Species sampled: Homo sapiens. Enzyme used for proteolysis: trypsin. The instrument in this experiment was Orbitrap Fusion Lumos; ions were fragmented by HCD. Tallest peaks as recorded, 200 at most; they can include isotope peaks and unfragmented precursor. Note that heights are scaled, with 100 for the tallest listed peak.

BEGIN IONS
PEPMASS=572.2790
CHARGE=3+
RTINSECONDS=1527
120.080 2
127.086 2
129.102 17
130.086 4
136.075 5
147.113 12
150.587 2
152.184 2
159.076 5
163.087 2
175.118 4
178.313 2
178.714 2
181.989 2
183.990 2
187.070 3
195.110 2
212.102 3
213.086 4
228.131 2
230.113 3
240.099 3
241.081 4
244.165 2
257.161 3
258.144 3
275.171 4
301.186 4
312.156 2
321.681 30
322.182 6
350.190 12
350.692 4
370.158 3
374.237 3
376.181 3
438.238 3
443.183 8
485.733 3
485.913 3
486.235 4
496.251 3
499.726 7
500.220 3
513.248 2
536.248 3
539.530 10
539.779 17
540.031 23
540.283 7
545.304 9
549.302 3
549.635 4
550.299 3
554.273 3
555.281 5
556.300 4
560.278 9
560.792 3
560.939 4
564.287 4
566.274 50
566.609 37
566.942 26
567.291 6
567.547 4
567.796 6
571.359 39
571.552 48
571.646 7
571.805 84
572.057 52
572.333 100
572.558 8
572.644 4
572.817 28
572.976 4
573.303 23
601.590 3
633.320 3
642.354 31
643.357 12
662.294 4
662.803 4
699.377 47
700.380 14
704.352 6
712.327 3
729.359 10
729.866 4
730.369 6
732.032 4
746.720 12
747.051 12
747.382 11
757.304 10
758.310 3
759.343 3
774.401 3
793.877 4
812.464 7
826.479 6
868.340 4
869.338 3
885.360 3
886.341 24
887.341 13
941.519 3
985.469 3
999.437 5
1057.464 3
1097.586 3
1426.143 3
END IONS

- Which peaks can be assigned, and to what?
  147.113 → y1
275.171 → y2
374.237 → y3
545.304 → y5
642.354 → y6
321.681 → y6++
699.377 → y7
350.190 → y7++
812.464 → y8
941.519 → y9
564.287 → y11++
729.359 → y14++
793.877 → y15++
129.102 → y1-H2O
130.086 → y1-NH3
257.161 → y2-H2O
258.144 → y2-NH3
555.281 → y11-H2O++
240.099 → b2-H2O
241.081 → b2-NH3
757.304 → b7-NH3
885.360 → b8-H2O
886.341 → b8-NH3
443.183 → b8-H2O++
999.437 → b9-NH3
499.726 → b9-H2O++
500.220 → b9-NH3++
662.294 → b13-H2O++
712.327 → b14-NH3++
230.113 → a2
566.274 → parent-H2O+++
159.076 → int GE-CO
187.070 → int GE
212.102 → int GPG
496.251 → int PGNVQ
322.182 → y6++ iso1
350.692 → y7++ iso1
566.609 → parent-H2O+++ iso1
566.942 → parent-H2O+++ iso2
643.357 → y6 iso1
700.380 → y7 iso1
729.866 → y14++ iso1
730.369 → y14++ iso2
758.310 → b7-NH3 iso1
887.341 → b8-NH3 iso1

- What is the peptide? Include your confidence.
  {"QESDKGEELGPGNVQK": 0.99}

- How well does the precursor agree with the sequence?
  The theoretical value, m/z 572.2796, yields a relative error of -1.0 ppm.

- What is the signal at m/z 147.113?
  The identity of the m/z 147.113 peak is y1: the last residue (K), charge 1+.

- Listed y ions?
  y1, y2, y3, y5, y6, y7, y8, y9, y11, y14 and y15.